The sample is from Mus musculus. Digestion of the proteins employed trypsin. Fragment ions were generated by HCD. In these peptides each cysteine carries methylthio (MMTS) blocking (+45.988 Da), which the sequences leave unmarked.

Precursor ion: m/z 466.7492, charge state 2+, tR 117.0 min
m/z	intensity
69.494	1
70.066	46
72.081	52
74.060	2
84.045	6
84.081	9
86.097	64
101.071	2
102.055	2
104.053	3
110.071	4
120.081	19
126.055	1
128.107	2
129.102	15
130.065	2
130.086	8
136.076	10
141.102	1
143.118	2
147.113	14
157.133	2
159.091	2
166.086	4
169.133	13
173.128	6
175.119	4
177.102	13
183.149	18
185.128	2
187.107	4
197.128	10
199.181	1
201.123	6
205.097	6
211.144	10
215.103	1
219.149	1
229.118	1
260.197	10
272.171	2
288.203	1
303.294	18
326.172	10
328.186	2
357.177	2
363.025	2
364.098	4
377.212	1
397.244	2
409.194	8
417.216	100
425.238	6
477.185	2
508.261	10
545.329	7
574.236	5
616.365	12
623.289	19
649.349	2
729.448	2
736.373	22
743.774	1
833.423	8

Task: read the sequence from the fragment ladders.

The precursor at m/z 466.7492, charge 2+, has a neutral mass of 931.484 Da.

y ladder from the C-terminus, baseline water + proton = 19.018:
y1 147.113: +128.095 = K
y2 260.197: +113.084 = L/I
y3 409.194: +148.997 = C(+45.99)
y4 508.261: +99.067 = V
y5 623.289: +115.028 = D
y6 736.373: +113.084 = L/I
y7 833.423: +97.050 = P
MH+ - last y ion: 99.07 = V

b ladder, read from the N-terminal end, beginning with a proton (1.007):
b2 197.128: +196.121 = a gap consistent with P + V
b4 425.238: +228.110 = a gap consistent with D + L/I, or E + V, or M + P

The peptide assignment is VPLDVCLK, for which the calculated mass is 931.487 Da. These steps cannot tell L from I.

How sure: 99%
Peak assignments: {"70.066": "immonium P", "72.081": "immonium V", "84.081": "immonium K-NH3", "86.097": "immonium L/I", "129.102": "y_1-H2O+", "130.086": "y_1-NH3+", "147.113": "y_1+", "169.133": "a_2+", "183.149": "internal-PL-CO", "187.107": "internal-DV-CO", "197.128": "b_2+", "201.123": "internal-LD-CO", "211.144": "internal-PL", "215.103": "internal-DV", "229.118": "internal-LD", "260.197": "y_2+", "326.172": "internal-PLD", "328.186": "internal-LDV", "364.098": "internal-DVC", "397.244": "a_4+", "409.194": "y_3+", "417.216": "y_7++", "425.238": "b_4+", "477.185": "internal-LDVC", "508.261": "y_4+", "574.236": "internal-PLDVC", "623.289": "y_5+", "736.373": "y_6+", "833.423": "y_7+"}